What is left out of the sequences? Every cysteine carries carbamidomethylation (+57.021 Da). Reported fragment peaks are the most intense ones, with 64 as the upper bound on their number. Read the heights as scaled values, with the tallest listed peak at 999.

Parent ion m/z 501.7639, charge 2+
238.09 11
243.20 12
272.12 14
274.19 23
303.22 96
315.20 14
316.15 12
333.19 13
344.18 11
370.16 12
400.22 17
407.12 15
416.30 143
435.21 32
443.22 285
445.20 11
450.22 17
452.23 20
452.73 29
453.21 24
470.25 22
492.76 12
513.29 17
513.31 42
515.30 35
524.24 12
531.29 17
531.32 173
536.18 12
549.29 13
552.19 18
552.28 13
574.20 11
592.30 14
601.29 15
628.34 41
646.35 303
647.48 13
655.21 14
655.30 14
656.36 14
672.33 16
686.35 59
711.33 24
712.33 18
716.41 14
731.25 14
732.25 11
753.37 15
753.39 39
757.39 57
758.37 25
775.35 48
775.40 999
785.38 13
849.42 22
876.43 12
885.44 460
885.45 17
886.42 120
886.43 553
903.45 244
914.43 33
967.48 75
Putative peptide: VQEDDLKR
Confidence: near certain, 99%
PTMs: none | Molecular formula: C41H71N13O16 | Matched intensity: 76% | Bond coverage: 6 of 7 | Measured neutral mass: 1001.513 Da
Fragment assignments:
- y2, 303.22
- y3, 416.30
- y7-H2O++, 443.22
- y7++, 452.23
- precursor-H2O++, 492.76
- y4-H2O, 513.31
- y4, 531.32
- y5-H2O, 628.34
- y5, 646.35
- y6-H2O, 757.39
- y6-NH3, 758.37
- y6, 775.40
- y7-H2O, 885.44
- y7-NH3, 886.43
- y7, 903.45

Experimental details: Origin (species): Adineta vaga. The sample: material: whole animal soluble protein extract. The peptides result from digestion with trypsin. The instrument used was timsTOF Pro.